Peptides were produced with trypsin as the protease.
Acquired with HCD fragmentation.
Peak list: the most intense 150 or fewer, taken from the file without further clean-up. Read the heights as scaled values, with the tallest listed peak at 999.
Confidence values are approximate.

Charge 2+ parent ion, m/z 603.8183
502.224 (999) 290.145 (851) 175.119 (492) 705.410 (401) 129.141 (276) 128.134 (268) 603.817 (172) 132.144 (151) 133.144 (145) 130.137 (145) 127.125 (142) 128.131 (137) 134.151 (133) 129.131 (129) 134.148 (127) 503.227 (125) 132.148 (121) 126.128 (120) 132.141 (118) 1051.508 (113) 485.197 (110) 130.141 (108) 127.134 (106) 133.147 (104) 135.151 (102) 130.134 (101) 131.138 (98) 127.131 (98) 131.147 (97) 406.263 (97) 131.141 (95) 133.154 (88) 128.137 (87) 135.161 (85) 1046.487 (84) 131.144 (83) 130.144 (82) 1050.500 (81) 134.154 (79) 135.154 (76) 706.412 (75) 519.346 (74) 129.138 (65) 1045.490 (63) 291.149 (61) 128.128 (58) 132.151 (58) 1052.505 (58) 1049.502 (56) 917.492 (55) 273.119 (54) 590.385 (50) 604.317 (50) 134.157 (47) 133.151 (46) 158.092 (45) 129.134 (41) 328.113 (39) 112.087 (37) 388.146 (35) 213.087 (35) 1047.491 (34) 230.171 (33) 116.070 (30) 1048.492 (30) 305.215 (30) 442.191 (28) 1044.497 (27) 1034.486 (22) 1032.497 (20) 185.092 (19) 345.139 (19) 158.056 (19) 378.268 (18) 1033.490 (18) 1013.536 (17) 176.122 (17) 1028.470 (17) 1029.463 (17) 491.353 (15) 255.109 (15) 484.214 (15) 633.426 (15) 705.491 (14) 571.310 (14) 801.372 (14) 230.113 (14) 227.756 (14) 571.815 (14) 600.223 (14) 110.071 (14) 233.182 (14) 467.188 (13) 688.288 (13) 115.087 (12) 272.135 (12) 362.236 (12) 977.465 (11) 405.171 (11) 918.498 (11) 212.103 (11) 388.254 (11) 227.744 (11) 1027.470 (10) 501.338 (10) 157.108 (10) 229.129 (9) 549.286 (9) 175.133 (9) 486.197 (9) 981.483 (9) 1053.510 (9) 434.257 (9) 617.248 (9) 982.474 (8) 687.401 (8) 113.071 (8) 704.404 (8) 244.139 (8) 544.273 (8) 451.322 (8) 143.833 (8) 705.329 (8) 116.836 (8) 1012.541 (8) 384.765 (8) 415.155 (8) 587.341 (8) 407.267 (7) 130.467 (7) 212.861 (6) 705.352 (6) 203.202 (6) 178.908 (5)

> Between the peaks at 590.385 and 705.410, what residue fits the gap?
The observed gap, 115.025, agrees with the residue mass of aspartate (D), 115.027.

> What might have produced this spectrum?
  [TMTpro]-TIADPDDR, secure, 99%

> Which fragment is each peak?
112.087 [imm. R-NH3]; 126.128 [tag reporter]; 127.125 [tag reporter]; 127.131 [tag reporter]; 127.134 [tag reporter]; 128.128 [tag reporter]; 128.131 [tag reporter]; 128.134 [tag reporter]; 128.137 [tag reporter]; 129.131 [tag reporter]; 129.134 [tag reporter]; 129.138 [tag reporter]; 129.141 [tag reporter]; 130.134 [tag reporter]; 130.137 [tag reporter]; 130.141 [tag reporter]; 130.144 [tag reporter]; 131.138 [tag reporter]; 131.141 [tag reporter]; 131.144 [tag reporter]; 131.147 [tag reporter]; 132.141 [tag reporter]; 132.144 [tag reporter]; 132.148 [tag reporter]; 132.151 [tag reporter]; 133.144 [tag reporter]; 133.147 [tag reporter]; 133.151 [tag reporter]; 133.154 [tag reporter]; 134.148 [tag reporter]; 134.151 [tag reporter]; 134.154 [tag reporter]; 134.157 [tag reporter]; 135.151 [tag reporter]; 135.154 [tag reporter]; 135.161 [tag reporter]; 157.108 [y1-H2O]; 158.092 [y1-NH3]; 175.119 [y1]; 176.122 [y1 iso1]; 185.092 [DP-CO internal]; 213.087 [DP internal]; 272.135 [y2-H2O]; 273.119 [y2-NH3]; 290.145 [y2]; 291.149 [y2 iso1]; 305.215 [whole tag]; 328.113 [DPD internal]; 378.268 [a1]; 388.146 [y3-NH3]; 405.171 [y3]; 406.263 [b1]; 407.267 [b1 iso1]; 484.214 [y4-H2O]; 485.197 [y4-NH3]; 486.197 [y4-NH3 iso1]; 491.353 [a2]; 501.338 [b2-H2O]; 502.224 [y4]; 503.227 [y4 iso1]; 519.346 [b2]; 590.385 [b3]; 600.223 [y5-NH3]; 603.817 [p²⁺]; 604.317 [p²⁺ iso1]; 617.248 [y5]; 687.401 [b4-H2O]; 688.288 [y6]; 705.410 [b4]; 706.412 [b4 iso1]; 801.372 [y7]; 917.492 [b6]; 918.498 [b6 iso1]

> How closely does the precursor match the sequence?
The calculated m/z comes out at 603.8179, for an error of +0.6 ppm.

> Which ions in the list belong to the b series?
b1, b2, b3, b4 and b6.

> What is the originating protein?
RNA-binding protein RO60 (RO60, P10155), residues 507 to 514.